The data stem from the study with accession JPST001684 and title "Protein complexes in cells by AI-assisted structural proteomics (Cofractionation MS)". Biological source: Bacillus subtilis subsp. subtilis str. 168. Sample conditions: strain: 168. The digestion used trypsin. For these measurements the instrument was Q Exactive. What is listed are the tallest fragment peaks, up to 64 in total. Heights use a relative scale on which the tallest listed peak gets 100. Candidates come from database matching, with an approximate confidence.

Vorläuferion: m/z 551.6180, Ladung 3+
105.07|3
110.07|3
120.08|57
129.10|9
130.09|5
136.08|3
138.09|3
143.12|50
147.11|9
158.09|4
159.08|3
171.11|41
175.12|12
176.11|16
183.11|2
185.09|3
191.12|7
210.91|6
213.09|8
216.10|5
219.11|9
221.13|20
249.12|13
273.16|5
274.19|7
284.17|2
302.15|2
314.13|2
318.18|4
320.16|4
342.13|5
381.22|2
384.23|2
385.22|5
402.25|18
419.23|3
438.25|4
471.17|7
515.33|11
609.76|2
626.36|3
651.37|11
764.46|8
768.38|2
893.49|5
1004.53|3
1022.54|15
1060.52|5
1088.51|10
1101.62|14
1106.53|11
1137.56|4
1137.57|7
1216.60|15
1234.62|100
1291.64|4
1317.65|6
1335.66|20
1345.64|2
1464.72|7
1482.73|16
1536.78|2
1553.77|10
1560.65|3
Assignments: y1 +K 147.11 | y2 +H 284.17 | y3 +P 381.22 | y3^2 191.12 | y4 +G 438.25 | y6 +GR 651.37 | y7 +I 764.46 | y8 +E 893.49 | y9 +E 1022.54 | y10 +D 1137.57 | y11 +P 1234.62 | y12 +T 1335.66 | y13 +F 1482.73 | y14 +A 1553.77 | b2 +VA 171.11 | b3 +F 318.18 | b4 +T 419.23 | y1-H2O 129.10 | y1-NH3 130.09 | y9-H2O 1004.53 | y11-H2O 1216.60 | y12-H2O 1317.65 | y13-H2O 1464.72 | y14-H2O^2 768.38 | a2 143.12 | internal PD-CO 185.09 | internal PD 213.09 | internal AF 219.11 | internal FT-CO 221.13 | internal FT 249.12 | internal TPD 314.13 | internal PDE 342.13 | internal IGRG 384.23 | internal PDEE 471.17 | immonium H 110.07 | immonium F 120.08
Interpretation: VAFTPDEEIGRGPHK
Confidence: confident
Modifications: none | Molecular formula: C73H113N21O23 | Precursor error: +0.2 ppm | Share of listed intensity explained: 75% | Bond coverage: 13 of 14 | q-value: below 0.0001 | Source protein: Peptidase T (pepT, P55179) | Residues: 170-184 | Protein's organism: Bacillus subtilis | Precursor neutral mass: 1651.832 Da | Order not fixed by the main ion series: G10-R11